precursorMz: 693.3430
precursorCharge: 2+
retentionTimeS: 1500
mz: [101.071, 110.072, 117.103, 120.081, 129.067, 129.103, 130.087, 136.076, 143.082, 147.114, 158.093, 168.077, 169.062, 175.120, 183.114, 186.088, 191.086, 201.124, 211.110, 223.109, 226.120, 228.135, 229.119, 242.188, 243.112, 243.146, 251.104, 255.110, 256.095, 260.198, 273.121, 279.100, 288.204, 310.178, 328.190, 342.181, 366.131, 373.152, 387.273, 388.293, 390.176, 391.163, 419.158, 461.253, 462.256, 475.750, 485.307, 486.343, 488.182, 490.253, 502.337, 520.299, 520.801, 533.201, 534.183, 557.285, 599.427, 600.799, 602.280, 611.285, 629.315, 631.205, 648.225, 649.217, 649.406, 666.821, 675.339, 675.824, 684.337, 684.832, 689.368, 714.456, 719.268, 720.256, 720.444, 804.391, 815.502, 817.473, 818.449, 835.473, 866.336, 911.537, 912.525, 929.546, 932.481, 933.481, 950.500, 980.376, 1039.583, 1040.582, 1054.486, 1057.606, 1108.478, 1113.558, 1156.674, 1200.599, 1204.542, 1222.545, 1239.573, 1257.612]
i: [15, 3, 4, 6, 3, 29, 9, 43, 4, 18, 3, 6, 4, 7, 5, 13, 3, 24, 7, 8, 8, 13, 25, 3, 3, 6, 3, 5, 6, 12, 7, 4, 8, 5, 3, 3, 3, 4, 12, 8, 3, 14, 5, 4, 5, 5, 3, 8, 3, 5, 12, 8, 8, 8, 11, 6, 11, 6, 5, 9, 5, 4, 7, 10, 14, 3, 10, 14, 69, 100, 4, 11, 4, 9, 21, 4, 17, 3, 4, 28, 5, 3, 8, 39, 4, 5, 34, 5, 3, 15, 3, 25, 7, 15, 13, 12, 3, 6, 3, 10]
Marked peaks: {"y1 +K": 147.114, "y2 +L": 260.198, "y3 +K": 388.293, "y4 +N": 502.337, "y5 +F": 649.406, "y6 +A": 720.444, "y7 +D": 835.473, "y8 +D": 950.500, "y8^2": 475.750, "y9 +Y": 1113.558, "y9^2": 557.285, "y10 +S": 1200.599, "y10^2": 600.799, "y11 +G": 1257.612, "y11^2": 629.315, "b2 +QG": 186.088, "b3 +S": 273.121, "b11": 1239.573, "y1-H2O": 129.103, "y1-NH3": 130.087, "y2-H2O": 242.188, "y4-NH3": 485.307, "y7-NH3": 818.449, "y8-H2O": 932.481, "y8-NH3": 933.481, "b2-H2O": 168.077, "b2-NH3": 169.062, "b3-H2O": 255.110, "b3-NH3": 256.095, "b4-NH3": 419.158, "b5-H2O": 533.201, "b5-NH3": 534.183, "b6-H2O": 648.225, "b6-NH3": 649.217, "b7-H2O": 719.268, "b7-NH3": 720.256, "b8-H2O": 866.336, "b9-H2O": 980.376, "b10-H2O": 1108.478, "b11-NH3": 1222.545, "b11-H2O^2": 611.285, "a1": 101.071, "a2": 158.093, "prec-H2O^2": 684.337, "prec-NH3^2": 684.832, "internal-SY-CO": 223.109, "internal-NK": 243.146, "internal-SY": 251.104, "internal-YD": 279.100, "internal-SYD": 366.131, "internal-AFNK": 461.253, "imm F": 120.081, "imm Y": 136.076}
Interpretation: QGSYDDAFNKLK (confidence 99%)
Elemental formula: C61H92N16O21; Theoretical neutral mass: 1384.6623 Da; Mass error: +6.6 ppm; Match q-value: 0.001; Protein: Bacterial extracellular solute-binding protein (DEACI_1310, A0A8S0XVX2); Residues: 76-87; Species: Acididesulfobacillus acetoxydans; Termini: one end was not made by the enzyme

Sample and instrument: Sample origin: Acididesulfobacillus acetoxydans. Sample details: strain: DSM 29876; material: cells; medium: anoxic basal medium with glycerol and yeast extract; time: mid-exponential phase; treatment: nitrate as electron acceptor (20 mM nitrate). enzyme=trypsin. How were the spectra acquired? On Orbitrap Exploris 480, using HCD.